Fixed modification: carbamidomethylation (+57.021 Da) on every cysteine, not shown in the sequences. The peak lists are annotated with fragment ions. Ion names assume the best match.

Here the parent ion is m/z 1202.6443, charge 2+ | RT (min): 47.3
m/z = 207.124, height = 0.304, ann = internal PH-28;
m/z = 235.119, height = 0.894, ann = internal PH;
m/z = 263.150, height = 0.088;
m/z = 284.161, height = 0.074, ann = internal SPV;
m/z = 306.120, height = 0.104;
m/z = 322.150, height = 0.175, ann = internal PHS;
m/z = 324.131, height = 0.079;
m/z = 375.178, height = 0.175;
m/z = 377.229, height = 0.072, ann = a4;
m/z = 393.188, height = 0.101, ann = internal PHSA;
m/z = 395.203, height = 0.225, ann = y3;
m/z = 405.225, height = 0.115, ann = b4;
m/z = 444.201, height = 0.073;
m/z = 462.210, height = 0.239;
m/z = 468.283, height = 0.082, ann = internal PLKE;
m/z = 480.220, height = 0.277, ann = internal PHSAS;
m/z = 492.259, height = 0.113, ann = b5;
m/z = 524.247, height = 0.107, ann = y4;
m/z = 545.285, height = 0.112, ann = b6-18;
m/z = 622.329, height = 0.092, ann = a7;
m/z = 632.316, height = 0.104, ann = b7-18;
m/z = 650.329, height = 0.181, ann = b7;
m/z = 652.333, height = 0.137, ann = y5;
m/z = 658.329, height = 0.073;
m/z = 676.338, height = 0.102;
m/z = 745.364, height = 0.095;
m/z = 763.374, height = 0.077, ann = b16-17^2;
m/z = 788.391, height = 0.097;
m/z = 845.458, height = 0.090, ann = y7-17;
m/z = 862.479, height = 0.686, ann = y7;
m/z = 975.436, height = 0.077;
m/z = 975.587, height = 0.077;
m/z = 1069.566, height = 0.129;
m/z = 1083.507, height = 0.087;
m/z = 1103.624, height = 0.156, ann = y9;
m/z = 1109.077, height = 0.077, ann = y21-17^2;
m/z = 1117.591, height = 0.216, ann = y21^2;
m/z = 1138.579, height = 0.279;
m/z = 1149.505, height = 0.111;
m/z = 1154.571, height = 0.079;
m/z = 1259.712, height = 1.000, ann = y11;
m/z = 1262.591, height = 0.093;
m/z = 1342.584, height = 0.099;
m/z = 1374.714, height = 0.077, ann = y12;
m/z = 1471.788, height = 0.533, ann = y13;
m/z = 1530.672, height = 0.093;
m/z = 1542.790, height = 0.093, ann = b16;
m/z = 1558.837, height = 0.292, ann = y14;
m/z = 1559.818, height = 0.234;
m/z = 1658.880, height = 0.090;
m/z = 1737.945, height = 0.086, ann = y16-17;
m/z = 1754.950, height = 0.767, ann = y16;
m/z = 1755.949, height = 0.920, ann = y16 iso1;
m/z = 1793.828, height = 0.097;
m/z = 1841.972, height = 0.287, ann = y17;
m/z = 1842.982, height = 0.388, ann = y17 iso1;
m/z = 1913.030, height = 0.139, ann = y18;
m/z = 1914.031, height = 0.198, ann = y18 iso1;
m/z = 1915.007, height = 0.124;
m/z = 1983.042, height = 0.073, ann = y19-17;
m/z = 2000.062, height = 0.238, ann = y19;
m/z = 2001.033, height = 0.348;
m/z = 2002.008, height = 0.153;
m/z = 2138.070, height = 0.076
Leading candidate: GIPHSASPVSPDGVQIPLKEYGR - 99%
Mods: none
Calculated mass: 2403.2547 Da
Precursor error: +8.1 ppm
Backbone bonds with an ion: 14 of 22

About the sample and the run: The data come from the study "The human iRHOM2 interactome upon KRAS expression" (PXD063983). The sample under study is from Homo sapiens. Protein digestion was performed with trypsin. Peptides were fragmented with HCD and the spectra were recorded on Q Exactive.